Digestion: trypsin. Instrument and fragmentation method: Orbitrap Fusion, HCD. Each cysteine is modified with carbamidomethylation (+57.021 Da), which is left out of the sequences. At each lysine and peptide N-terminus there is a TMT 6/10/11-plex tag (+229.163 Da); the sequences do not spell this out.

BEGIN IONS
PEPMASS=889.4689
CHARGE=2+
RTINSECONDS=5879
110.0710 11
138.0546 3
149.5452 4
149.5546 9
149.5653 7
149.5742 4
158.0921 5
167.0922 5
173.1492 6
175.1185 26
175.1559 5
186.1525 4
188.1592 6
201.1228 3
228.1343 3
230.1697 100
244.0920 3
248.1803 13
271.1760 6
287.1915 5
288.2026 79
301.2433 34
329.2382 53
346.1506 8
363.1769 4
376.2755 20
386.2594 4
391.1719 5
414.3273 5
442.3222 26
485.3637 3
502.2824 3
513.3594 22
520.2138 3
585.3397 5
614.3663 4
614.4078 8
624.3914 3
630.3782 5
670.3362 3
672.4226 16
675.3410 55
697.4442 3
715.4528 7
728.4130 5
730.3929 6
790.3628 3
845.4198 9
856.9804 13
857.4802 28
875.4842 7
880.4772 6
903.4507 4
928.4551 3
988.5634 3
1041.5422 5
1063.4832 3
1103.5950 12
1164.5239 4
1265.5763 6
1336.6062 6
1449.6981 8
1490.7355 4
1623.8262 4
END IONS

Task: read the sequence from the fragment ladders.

Precursor m/z 889.4689 at 2+ works out to 1776.923 Da neutral mass.

y ions: C-terminus first, starting mass water plus a proton (19.018):
y1 175.1185: +156.1007 = R
y2 288.2026: +113.0841 = L/I
y ion 675.3410: +387.1384 = an unread stretch
y ion 790.3628: +115.0218 = D
y ion 903.4507: +113.0879 = L/I
y ion 1063.4832: +160.0325 = C(+57.02)
y ion 1164.5239: +101.0407 = T
y ion 1265.5763: +101.0524 = T
y ion 1336.6062: +71.0299 = A
y ion 1449.6981: +113.0919 = L/I
Delta (MH+ - last y): 328.23 = V with the terminal +229.16

b ladder as read from the N-terminus, with a proton (1.007) as the base:
b1 329.2382: +328.2309 = V with the terminal +229.16
b2 442.3222: +113.0840 = L/I
b3 513.3594: +71.0372 = A
b4 614.4078: +101.0484 = T
b5 715.4528: +101.0450 = T
b6 875.4842: +160.0314 = C(+57.02)
b7 988.5634: +113.0792 = L/I
b8 1103.5950: +115.0316 = D
b ion 1490.7355: +387.1405 = an unread stretch
Gap between the last b ion and the whole peptide (MH+, less water): 269.18 = a gap that may be L/I + R (this step gives no order)

Reading, N- to C-terminus: VLATTCLD(387.1405 Da)LR (unresolved stretches are given as masses). Each L may be isoleucine.

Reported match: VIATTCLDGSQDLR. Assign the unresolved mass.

- GSQD: calculated 387.139, observed 387.1405
Total: 1776.924 Da calculated, 1776.923 Da from the precursor.

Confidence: 99%
Identified fragments: y1-NH3 (158.0921), y1 (175.1185), cleaved tag (230.1697), int(QD) (244.0920), y2-NH3 (271.1760), y2 (288.2026), a1 (301.2433), b1 (329.2382), a2 (414.3273), b2 (442.3222), a3 (485.3637), b3 (513.3594), b4 (614.4078), y6 (675.3410), b5-H2O (697.4442), b5 (715.4528), y7 (790.3628), b6-H2O (857.4802), b6 (875.4842), y8 (903.4507), b7 (988.5634), y9 (1063.4832), b8 (1103.5950), y10 (1164.5239), y11 (1265.5763), y12 (1336.6062), y13 (1449.6981), b12 (1490.7355)